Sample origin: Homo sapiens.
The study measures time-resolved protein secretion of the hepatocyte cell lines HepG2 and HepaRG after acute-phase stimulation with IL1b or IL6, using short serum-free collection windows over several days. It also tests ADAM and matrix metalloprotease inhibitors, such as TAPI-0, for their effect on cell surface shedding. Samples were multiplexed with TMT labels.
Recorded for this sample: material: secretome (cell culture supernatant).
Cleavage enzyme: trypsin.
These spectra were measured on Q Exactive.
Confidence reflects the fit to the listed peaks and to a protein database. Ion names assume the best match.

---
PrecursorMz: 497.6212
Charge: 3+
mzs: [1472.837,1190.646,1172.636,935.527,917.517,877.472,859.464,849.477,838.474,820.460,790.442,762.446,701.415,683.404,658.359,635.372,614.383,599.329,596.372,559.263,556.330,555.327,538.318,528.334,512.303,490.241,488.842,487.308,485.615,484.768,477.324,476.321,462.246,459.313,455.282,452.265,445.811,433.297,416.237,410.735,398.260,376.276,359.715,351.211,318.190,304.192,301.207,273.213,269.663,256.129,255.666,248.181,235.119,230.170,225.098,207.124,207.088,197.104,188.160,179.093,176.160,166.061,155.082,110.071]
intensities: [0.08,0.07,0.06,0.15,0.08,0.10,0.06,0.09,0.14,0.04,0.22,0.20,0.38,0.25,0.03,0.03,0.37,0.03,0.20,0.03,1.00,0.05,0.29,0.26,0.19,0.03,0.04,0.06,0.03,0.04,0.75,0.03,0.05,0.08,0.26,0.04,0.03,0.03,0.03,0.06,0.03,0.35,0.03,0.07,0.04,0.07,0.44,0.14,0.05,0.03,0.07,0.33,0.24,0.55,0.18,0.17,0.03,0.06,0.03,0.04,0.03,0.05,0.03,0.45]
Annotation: 376.276 y1 +K(+229.16) | 477.324 y2 +T | 614.383 y3 +H | 701.415 y4 +S | 351.211 y4^2 | 838.474 y5 +H | 935.527 y6 +P | 1190.646 y9 +PGT | 301.207 b1 +(+229.16)-A | 398.260 b2 +P | 455.282 b3 +G | 556.330 b4 +T | 790.442 b6 +PH | 877.472 b7 +S | 459.313 y2-H2O | 596.372 y3-H2O | 683.404 y4-H2O | 820.460 y5-H2O | 410.735 y5-H2O^2 | 917.517 y6-H2O | 1172.636 y9-H2O | 538.318 b4-H2O | 635.372 b5-H2O | 859.464 b7-H2O | 273.213 a1 | 528.334 a4 | 762.446 a6 | 849.477 a7 | 155.082 PG internal | 197.104 HS-CO internal | 207.088 HS-H2O internal | 207.124 PH-CO internal | 225.098 HS internal | 235.119 PH internal | 256.129 PGT internal | 490.241 PGTPH internal | 110.071 imm H | 230.170 tag ion
Interpretation: (+229.16)-APGTPHSHTK(+229.16) [0.99]
PTMs: a TMT 6/10/11-plex tag on the N-terminus and a TMT 6/10/11-plex tag on K10 | Elemental formula: C60[13C]8H109N17[15N]2O18 | Bonds covered: 9 of 9 | Measured neutral mass: 1489.842 Da | Order not shown by the fragments: none